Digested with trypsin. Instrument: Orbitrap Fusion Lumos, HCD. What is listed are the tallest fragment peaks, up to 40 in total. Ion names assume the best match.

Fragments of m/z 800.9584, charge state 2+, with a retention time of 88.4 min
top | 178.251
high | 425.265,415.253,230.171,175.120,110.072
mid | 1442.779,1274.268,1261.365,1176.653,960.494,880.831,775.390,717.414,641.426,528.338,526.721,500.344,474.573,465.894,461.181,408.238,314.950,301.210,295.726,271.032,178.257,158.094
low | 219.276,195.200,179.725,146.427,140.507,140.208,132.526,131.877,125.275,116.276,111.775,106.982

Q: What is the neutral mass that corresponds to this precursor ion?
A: 1599.902 Da, from (m/z − 1.00728) × 2.

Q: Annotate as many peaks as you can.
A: {"110.072": "H immonium", "158.094": "y1-NH3", "175.120": "y1", "230.171": "tag ion", "301.210": "b1", "408.238": "y3-NH3", "415.253": "b2", "425.265": "y3", "500.344": "a3", "528.338": "b3", "641.426": "b4", "960.494": "y8", "1176.653": "b9"}

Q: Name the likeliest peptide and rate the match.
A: {"(tmt)-ANILYGSIDHLR": 0.99}

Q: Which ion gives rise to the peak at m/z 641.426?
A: The signal at m/z 641.426 is annotated b4: the first 4 residues (ANIL), charge 1+.

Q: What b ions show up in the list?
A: b1, b2, b3, b4 and b9.

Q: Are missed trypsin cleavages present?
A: No.

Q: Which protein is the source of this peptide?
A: Methionine import ATP-binding protein MetN (metN, Q24QI5), residues 291 to 302.